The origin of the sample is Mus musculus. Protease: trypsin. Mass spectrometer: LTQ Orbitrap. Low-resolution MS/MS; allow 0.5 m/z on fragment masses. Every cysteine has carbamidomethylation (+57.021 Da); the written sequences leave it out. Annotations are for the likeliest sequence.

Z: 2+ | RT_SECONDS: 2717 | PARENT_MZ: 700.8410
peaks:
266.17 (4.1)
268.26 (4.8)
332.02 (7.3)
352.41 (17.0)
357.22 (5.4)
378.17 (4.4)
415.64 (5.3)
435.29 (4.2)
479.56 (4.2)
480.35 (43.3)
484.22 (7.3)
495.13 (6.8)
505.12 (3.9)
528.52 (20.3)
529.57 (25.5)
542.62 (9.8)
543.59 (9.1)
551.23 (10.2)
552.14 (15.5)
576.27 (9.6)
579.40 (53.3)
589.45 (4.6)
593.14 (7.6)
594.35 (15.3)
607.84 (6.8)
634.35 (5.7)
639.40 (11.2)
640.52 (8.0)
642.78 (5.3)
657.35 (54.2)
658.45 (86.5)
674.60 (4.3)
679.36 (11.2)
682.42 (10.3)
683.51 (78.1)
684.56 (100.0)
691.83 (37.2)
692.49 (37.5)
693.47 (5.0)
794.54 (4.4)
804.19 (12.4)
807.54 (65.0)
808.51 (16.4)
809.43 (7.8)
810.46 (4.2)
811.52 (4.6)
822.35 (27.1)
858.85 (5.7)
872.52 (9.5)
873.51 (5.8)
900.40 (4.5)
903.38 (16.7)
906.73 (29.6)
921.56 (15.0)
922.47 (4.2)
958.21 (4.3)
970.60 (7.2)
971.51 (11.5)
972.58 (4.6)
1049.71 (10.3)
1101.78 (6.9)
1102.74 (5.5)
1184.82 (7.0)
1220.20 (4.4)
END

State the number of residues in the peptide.
The peptide has 12 residues.

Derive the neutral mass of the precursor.
1399.667 Da, i.e. (m/z − 1.00728) × 2.

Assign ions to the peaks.
352.41 is y3, 480.35 is y4, 495.13 is b4, 576.27 is b5-H2O, 579.40 is y5, 593.14 is y10++, 594.35 is b5, 657.35 is y11++, 691.83 is p-H2O++, 692.49 is y6, 693.47 is y6 isotope, 794.54 is a7, 807.54 is y7, 808.51 is y7 isotope, 822.35 is b7, 906.73 is y8, 921.56 is b8, 922.47 is b8 isotope, 1049.71 is b9, 1184.82 is y10

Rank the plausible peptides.
SEDYVDIVQGNR(+6), very high, 99%

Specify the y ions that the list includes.
y3, y4, y5, y6, y7, y8, y10 and y11.

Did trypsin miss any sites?
The peptide contains none.

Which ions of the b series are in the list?
b4, b5, b7, b8 and b9.

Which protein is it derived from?
Procollagen-lysine,2-oxoglutarate 5-dioxygenase 2 (Plod2, Q9R0B9), residues 441 to 452.